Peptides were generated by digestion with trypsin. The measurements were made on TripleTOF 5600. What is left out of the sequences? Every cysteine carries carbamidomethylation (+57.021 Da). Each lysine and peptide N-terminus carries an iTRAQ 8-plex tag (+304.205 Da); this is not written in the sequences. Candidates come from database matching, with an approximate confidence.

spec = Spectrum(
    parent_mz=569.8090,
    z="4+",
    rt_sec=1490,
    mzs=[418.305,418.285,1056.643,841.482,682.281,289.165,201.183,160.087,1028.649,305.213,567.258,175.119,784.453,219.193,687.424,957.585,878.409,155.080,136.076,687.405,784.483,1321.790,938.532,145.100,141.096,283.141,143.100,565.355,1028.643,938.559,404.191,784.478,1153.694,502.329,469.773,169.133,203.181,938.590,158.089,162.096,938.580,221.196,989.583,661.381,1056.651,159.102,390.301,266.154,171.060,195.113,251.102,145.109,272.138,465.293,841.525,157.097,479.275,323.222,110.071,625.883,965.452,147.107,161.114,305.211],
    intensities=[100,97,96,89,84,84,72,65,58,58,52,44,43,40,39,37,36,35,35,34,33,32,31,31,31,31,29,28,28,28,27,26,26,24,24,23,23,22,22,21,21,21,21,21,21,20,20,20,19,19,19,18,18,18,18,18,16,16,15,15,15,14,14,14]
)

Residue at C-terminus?
R (arginine).

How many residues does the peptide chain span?
The peptide has 15 residues.

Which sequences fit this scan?
IFQKGESPVDYDGGR (confident)

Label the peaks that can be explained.
136.076 is imm. Y, 158.089 is y1-NH3, 175.119 is y1, 272.138 is y3-NH3, 289.165 is y3, 305.213 is whole tag, 390.301 is a1, 404.191 is y4, 418.305 is b1, 565.355 is b2, 567.258 is y5, 682.281 is y6, 878.409 is y8, 965.452 is y9